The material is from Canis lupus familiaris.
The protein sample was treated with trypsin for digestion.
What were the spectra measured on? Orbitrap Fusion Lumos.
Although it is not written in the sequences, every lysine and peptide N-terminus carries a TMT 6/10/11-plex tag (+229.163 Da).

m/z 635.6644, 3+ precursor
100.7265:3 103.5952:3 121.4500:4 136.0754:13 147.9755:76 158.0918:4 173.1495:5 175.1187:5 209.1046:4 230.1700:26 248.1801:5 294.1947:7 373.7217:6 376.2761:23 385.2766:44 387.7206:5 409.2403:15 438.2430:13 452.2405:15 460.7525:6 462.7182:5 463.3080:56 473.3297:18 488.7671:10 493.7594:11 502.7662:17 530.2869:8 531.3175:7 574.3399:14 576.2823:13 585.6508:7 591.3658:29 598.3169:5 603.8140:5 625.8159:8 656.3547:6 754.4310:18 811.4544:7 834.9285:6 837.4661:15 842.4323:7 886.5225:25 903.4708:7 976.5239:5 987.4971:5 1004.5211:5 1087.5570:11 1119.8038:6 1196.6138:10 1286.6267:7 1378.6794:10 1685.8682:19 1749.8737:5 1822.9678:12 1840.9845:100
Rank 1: SRAETETM(+15.99)YQSK
Certainty: near certain, 99%
Mods: oxidation on M8; Precursor error: -0.1 ppm; Share of listed intensity explained: 39%; Cleavages seen: 7 of 11; Protein's organism: Canis lupus; Residues whose order the peaks leave open: S1-T5
Annotated peaks: 136.0754 = imm(Y), 230.1700 = tag ion, 376.2761 = y(1), 387.7206 = b(5)²⁺, 452.2405 = b(6)²⁺, 463.3080 = y(2), 493.7594 = b(7)-H2O²⁺, 502.7662 = b(7)²⁺, 574.3399 = y(3)-NH3, 576.2823 = b(8)²⁺, 591.3658 = y(3), 656.3547 = b(4)-NH3, 754.4310 = y(4), 837.4661 = y(5)-CH4SO, 903.4708 = b(6), 976.5239 = a(7), 987.4971 = b(7)-NH3, 1004.5211 = b(7), 1087.5570 = b(8)-CH4SO, 1378.6794 = b(10)-CH4SO